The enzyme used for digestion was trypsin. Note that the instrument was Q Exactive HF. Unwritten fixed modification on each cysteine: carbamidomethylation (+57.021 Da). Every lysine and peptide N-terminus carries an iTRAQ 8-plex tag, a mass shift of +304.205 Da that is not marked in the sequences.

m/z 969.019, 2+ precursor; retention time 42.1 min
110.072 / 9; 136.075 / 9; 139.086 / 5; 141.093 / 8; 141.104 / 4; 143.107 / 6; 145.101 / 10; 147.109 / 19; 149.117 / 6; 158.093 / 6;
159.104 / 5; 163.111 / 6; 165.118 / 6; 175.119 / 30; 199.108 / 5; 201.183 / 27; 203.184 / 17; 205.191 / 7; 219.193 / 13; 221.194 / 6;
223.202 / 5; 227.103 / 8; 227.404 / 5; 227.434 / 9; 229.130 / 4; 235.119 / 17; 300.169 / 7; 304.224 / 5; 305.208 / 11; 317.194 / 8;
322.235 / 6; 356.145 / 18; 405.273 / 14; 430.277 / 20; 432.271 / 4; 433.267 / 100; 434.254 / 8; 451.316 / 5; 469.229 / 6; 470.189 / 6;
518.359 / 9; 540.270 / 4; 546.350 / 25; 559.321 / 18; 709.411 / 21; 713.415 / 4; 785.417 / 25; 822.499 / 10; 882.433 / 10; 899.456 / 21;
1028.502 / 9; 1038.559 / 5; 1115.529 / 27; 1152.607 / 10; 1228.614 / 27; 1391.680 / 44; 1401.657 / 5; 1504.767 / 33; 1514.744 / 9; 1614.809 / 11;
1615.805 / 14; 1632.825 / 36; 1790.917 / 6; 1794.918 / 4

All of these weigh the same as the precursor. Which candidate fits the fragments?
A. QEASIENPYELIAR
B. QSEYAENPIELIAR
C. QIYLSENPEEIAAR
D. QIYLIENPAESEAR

C, namely QIYLSENPEEIAAR. The matched b and y ions number 3 for A, 3 for B, 17 for C and 9 for D.

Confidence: high
Interpreted peaks: immonium Y 136.075 | y_1-NH3+ 158.093 | y_1+ 175.119 | internal PE-CO 199.108 | internal PE 227.103 | y_2-NH3+ 229.130 | y_3-NH3+ 300.169 | y_3+ 317.194 | internal PEE 356.145 | a_1+ 405.273 | y_4+ 430.277 | b_1+ 433.267 | internal PEEI 469.229 | internal ENPE 470.189 | a_2+ 518.359 | b_2+ 546.350 | y_5+ 559.321 | b_3+ 709.411 | y_7+ 785.417 | b_4+ 822.499 | y_8-NH3+ 882.433 | y_8+ 899.456 | y_9+ 1028.502 | b_6+ 1038.559 | y_10+ 1115.529 | b_7+ 1152.607 | y_11+ 1228.614 | y_12+ 1391.680 | y_13+ 1504.767